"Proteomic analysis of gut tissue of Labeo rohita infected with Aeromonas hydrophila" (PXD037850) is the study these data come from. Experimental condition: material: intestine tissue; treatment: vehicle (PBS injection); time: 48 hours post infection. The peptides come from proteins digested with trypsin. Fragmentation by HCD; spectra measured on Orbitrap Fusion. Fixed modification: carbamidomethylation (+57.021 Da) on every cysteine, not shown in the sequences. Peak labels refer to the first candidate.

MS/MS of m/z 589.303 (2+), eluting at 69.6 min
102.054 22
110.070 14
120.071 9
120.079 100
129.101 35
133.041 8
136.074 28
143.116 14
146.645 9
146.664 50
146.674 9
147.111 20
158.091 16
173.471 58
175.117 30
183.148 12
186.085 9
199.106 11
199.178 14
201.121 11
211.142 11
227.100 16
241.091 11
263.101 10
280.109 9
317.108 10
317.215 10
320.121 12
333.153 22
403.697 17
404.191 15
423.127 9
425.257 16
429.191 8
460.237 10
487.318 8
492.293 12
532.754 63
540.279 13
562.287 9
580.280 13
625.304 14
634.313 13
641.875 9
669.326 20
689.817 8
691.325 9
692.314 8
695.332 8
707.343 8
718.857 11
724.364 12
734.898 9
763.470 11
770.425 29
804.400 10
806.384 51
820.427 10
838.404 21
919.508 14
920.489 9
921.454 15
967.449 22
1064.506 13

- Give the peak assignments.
  y1+ +K = 147.111, y3+ +GL = 317.215, y6+ +FME = 724.364, y7+ +N = 838.404, y8+ +E = 967.449, y9+ +P = 1064.506, y9++ = 532.754, b2+ +LP = 211.142, y1-H2O+ = 129.101, y6-NH3+ = 707.343, a2+ = 183.148, imm(E) = 102.054, imm(F) = 120.079

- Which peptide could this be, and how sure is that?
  {"LPENFMEGLK": "99%"}
Likely co-fragmented peptide: NAFACFDEEGSGFIHEDHLR/4 at m/z 588.51, with y1+ = 175.117, b2+ = 186.085, b3+ = 333.153, b4+ = 404.191, y3+ = 425.257, y5+ = 669.326, y6+ = 806.384